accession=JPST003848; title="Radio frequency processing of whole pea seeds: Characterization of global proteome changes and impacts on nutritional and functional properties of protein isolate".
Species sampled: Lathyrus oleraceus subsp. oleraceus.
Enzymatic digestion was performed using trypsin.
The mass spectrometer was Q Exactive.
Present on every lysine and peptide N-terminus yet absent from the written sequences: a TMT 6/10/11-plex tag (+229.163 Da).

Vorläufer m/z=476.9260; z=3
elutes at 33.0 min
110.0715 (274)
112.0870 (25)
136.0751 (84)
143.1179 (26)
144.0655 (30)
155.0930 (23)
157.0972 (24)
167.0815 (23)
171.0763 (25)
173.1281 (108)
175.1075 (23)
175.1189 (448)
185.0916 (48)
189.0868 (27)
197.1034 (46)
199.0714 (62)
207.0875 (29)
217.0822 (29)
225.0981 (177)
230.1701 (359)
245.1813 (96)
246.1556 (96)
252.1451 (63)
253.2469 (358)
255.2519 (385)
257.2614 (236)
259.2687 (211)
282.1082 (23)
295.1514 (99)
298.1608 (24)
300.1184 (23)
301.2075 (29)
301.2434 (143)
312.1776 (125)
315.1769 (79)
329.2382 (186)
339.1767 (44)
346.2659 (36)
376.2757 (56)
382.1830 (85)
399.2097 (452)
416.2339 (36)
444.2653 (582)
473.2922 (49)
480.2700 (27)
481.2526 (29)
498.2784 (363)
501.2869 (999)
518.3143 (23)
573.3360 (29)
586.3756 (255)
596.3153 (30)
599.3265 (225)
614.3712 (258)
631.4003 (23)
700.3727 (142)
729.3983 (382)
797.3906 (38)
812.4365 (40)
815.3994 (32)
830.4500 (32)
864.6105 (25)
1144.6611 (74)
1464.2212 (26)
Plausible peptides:
#1 VDGIDTTVSHR, 99%
Modifications: only the fixed ones
Elemental formula: C57[13C]4H102N17[15N]O21
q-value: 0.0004
Organism: Pisum sativum
Measured neutral mass: 1427.756 Da
Peaks accounted for: 175.1189 = y1 | 312.1776 = y2 | 399.2097 = y3 | 498.2784 = y4 | 599.3265 = y5 | 700.3727 = y6 | 815.3994 = y7 | 329.2382 = b1 | 444.2653 = b2 | 501.2869 = b3 | 614.3712 = b4 | 729.3983 = b5 | 830.4500 = b6 | 295.1514 = y2-NH3 | 382.1830 = y3-NH3 | 480.2700 = y4-H2O | 481.2526 = y4-NH3 | 797.3906 = y7-H2O | 812.4365 = b6-H2O | 301.2434 = a1 | 473.2922 = a3 | 586.3756 = a4 | 189.0868 = internal DT-CO | 197.1034 = internal SH-CO | 199.0714 = internal DT-H2O | 207.0875 = internal SH-H2O | 217.0822 = internal DT | 225.0981 = internal SH | 110.0715 = H immonium | 112.0870 = R-NH3 immonium | 230.1701 = whole tag